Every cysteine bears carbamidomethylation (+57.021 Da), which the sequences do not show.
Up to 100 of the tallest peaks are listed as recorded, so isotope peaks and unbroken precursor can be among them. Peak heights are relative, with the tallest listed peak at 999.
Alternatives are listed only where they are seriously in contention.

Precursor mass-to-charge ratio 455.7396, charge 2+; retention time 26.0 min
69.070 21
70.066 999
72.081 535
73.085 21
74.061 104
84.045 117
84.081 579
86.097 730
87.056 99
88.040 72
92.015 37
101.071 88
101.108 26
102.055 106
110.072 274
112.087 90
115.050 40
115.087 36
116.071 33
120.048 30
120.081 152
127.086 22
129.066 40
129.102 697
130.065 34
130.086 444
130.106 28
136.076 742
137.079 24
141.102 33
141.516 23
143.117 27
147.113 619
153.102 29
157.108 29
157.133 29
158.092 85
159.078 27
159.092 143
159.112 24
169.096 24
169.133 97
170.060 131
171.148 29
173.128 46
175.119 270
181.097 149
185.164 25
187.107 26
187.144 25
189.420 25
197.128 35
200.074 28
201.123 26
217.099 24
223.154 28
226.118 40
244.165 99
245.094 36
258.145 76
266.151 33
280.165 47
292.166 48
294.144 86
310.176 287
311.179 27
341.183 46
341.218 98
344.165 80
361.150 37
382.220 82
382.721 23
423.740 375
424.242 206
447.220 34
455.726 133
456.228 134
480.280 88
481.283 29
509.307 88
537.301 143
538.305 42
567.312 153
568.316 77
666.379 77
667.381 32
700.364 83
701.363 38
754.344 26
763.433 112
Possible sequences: {"M(+15.99)PVSGIYK": "very strong"}
Monoisotopic mass: 909.4630 Da
Mass error: +1.8 ppm
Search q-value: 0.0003
Taxon: Phaeocystis antarctica
Observed mass: 909.465 Da
Peak assignments: 70.066 imm(P) | 136.076 imm(Y) | 86.097 imm(L/I) | 129.102 y1-H2O | 147.113 y1 | 84.081 imm(K-NH3) | 72.081 imm(V) | 130.086 y1-NH3 | 423.740 parent-CH4SO 2+ | 310.176 y2 | 424.242 parent-CH4SO 2+ isotope | 567.312 y5 | 181.097 b2-CH4SO | 537.301 b6-CH4SO | 763.433 y7 | 169.133 internal-PV-CO | 480.280 y4 | 700.364 b7-CH4SO | 382.220 y7 2+ | 344.165 b3 | 568.316 y5 isotope | 666.379 y6 | 258.145 internal-SGI | 292.166 y2-H2O | 280.165 b3-CH4SO | 341.183 internal-PVSG | 538.305 b6-CH4SO isotope | 701.363 b7-CH4SO isotope | 245.094 b2 | 197.128 internal-PV | 447.220 parent-NH3 2+ | 667.381 y6 isotope | 120.048 a1 | 481.283 y4 isotope | 130.106 y1-H2O isotope | 311.179 y2 isotope | 187.107 internal-VS | 101.108 imm(K) | 137.079 imm(Y) isotope | 159.112 internal-VS-CO | 217.099 a2 | 169.096 internal-VS-H2O | 382.721 y7 2+ isotope | 73.085 imm(V) isotope

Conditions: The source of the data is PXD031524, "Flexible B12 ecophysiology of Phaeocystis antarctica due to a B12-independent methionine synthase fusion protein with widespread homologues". Taxonomy: Phaeocystis antarctica. Peptides were produced with trypsin as the protease. For these measurements the instrument was Q Exactive.